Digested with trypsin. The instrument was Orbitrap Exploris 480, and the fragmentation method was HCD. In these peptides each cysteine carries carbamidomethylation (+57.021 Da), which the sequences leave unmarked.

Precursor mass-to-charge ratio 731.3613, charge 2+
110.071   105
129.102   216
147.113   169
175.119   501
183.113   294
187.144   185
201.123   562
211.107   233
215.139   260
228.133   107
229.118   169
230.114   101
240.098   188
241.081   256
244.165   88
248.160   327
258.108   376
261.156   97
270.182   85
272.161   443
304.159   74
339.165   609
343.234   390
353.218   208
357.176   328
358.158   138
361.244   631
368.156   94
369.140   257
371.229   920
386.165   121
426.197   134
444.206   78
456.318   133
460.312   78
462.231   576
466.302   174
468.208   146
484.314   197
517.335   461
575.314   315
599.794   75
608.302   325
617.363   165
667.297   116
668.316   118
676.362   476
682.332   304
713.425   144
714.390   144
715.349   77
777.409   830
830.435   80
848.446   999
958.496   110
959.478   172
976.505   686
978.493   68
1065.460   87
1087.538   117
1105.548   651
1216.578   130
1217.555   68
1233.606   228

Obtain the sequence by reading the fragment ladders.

For precursor m/z 731.3613 and charge 2+: neutral mass 1460.708 Da.

The y-ion series, read from the C-terminus, with a start of 19.018 (water plus a proton):
y1 175.119: +156.101 = R
y2 304.159: +129.040 = E
y4 462.231: +158.072 = a gap that may be A + S, or G + T (this step gives no order)
y5 575.314: +113.083 = L/I
y6 676.362: +101.048 = T
y7 777.409: +101.047 = T
y8 848.446: +71.037 = A
y9 976.505: +128.059 = Q
y10 1105.548: +129.043 = E
y11 1233.606: +128.058 = Q
From the last y ion to the intact peptide (MH+): 228.11 = a gap that may be D + L/I, or E + V, or M + P (this step gives no order)

Starting from a proton (1.007), the b series reads from the N-terminus:
b2 229.118: +228.111 = a gap that may be D + L/I, or E + V, or M + P (this step gives no order)
b3 357.176: +128.058 = Q

Result: [228.111]QEQATTL[158.072]ER, incomplete where a mass is shown. Any L could be I.

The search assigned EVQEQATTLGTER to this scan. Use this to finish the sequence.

Gap 228.111 -> EV (228.111)
Gap 158.072 -> GT (158.069)
The whole peptide comes to 1460.711 Da, against 1460.708 measured.

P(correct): 99%
Fragment assignments:
| m/z | ion |
|---|---|
| 175.12 | y1 |
| 304.16 | y2 |
| 462.23 | y4 |
| 575.31 | y5 |
| 676.36 | y6 |
| 777.41 | y7 |
| 848.45 | y8 |
| 976.51 | y9 |
| 1105.55 | y10 |
| 1233.61 | y11 |
| 229.12 | b2 |
| 357.18 | b3 |
| 830.44 | y8-H2O |
| 958.50 | y9-H2O |
| 959.48 | y9-NH3 |
| 1087.54 | y10-H2O |
| 1216.58 | y11-NH3 |
| 608.30 | y11-H2O++ |
| 211.11 | b2-H2O |
| 339.17 | b3-H2O |
| 468.21 | b4-H2O |
| 667.30 | b6-H2O |
| 201.12 | a2 |
| 187.14 | internal TL-CO |
| 215.14 | internal TL |
| 228.13 | internal VQ |
| 230.11 | internal QE-CO |
| 240.10 | internal QE-H2O |
| 258.11 | internal QE |
| 272.16 | internal TLG |
| 368.16 | internal QEQ-H2O |
| 386.17 | internal QEQ |